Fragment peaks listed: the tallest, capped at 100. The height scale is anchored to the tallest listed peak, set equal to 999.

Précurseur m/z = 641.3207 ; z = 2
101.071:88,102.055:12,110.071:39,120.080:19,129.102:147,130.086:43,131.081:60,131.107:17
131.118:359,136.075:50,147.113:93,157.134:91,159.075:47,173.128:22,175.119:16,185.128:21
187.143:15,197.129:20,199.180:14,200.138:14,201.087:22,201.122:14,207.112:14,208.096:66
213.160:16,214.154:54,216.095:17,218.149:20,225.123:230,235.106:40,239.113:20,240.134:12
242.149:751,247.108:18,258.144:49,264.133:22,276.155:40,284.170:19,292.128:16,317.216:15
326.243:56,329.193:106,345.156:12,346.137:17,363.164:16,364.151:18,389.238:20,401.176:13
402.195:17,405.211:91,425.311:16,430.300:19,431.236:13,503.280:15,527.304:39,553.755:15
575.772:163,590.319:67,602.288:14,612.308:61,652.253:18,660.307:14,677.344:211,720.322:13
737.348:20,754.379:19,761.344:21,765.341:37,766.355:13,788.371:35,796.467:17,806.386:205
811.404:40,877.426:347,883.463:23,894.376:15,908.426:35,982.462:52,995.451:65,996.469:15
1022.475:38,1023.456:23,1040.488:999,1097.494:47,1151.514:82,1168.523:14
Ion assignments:
147.113	y1
276.155	y2
389.238	y3
503.280	y4
590.319	y5
677.344	y6
806.386	y7
877.426	y8
1040.488	y9
242.149	b2
405.211	b3
129.102	y1-H2O
130.086	y1-NH3
258.144	y2-H2O
788.371	y7-H2O
1022.475	y9-H2O
1023.456	y9-NH3
1151.514	y10-NH3
575.772	y10-H2O^2+
225.123	b2-NH3
761.344	b7-H2O
214.154	a2
201.087	int. AE
207.112	int. YA-CO
235.106	int. YA
264.133	int. QY-CO
292.128	int. QY
346.137	int. YAE-H2O
363.164	int. QYA
364.151	int. YAE
402.195	int. SSNI
101.071	immonium Q
102.055	immonium E
136.075	immonium Y
First choice: IQYAESSNIEK - 99%
PTMs: none
Chemical formula: C55H88N14O21
Precursor error: +1.6 ppm
Matched intensity: 69%
Backbone bonds with an ion: 9 of 10
Residues the ladder does not order: I1-Q2
Probably mixed in: SAQSFTNDFHK, charge 2, m/z 641.30; its peaks: b2 159.075, y2 284.170, y3 431.236, y5 660.307, y7 908.426, y8 995.451

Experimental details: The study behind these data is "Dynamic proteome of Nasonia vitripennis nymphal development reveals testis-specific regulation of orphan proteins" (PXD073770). The sample was sourced from Nasonia vitripennis. Proteins were proteolysed with trypsin. Recorded on Q Exactive HF.